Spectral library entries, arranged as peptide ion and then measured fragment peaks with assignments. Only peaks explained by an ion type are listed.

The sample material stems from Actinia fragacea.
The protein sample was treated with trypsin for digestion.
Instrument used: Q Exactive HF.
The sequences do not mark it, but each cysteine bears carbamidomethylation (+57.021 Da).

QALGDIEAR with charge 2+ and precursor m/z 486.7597
-----
101.071/10.8 a1
172.107/19.4 a2
175.118/33.7 y1
182.092/34.5 b2-H2O
183.076/9.3 b2-NH3
200.102/16.9 b2
246.155/40.2 y2
286.139/11.8 internal-LGD
296.159/15.3 b3-NH3
313.186/7.6 b3
375.197/18.7 y3
467.224/10.2 b5-H2O
477.752/58.9 p-H2O^2
603.307/25.4 y5
660.328/100.0 y6
773.412/62.2 y7
844.446/7.9 y8
-----
Est. probability: 0.99

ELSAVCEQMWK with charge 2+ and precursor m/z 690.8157
-----
129.102/26.0 y1-H2O
147.112/28.1 y1
201.123/25.8 internal-LS
215.138/98.6 a2
225.123/22.3 b2-H2O
243.133/27.9 b2
312.154/36.7 b3-H2O
333.191/32.5 y2
383.191/33.8 b4-H2O
418.137/25.3 internal-CEQ
464.231/19.4 y3
721.330/21.4 y5
881.361/100.0 y6
980.430/59.7 y7
1051.464/31.9 y8
1138.500/64.1 y9
-----
Est. probability: 0.99